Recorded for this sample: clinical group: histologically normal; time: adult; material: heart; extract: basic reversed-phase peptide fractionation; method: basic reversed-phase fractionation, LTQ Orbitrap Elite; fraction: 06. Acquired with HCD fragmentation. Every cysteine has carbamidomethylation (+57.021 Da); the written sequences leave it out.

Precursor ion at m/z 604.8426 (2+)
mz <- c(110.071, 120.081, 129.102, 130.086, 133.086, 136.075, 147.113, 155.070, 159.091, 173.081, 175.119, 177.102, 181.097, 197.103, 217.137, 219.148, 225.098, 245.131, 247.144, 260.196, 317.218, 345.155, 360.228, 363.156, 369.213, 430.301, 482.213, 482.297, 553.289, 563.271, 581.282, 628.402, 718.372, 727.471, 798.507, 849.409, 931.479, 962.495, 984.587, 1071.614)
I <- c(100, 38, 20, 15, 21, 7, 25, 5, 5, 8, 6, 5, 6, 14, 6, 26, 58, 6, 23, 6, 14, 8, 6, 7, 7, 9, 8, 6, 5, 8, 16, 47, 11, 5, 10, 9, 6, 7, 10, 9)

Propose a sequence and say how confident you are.
HSWAVPTLGLK (confidence 99%)

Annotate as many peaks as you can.
110.071 imm. H; 129.102 y1-H2O; 130.086 y1-NH3; 147.113 y1; 159.091 imm. W; 197.103 a2; 225.098 b2; 260.196 y2; 317.218 y3; 345.155 SWA internal; 369.213 AVPT internal; 430.301 y4; 482.213 b4; 482.297 PTLGL internal; 553.289 a5; 563.271 b5-H2O; 581.282 b5; 628.402 y6; 727.471 y7; 798.507 y8; 931.479 b9-H2O; 984.587 y9; 1071.614 y10

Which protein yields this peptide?
Cytochrome c oxidase subunit 2 (MT-CO2, P00403), residues 161 to 171.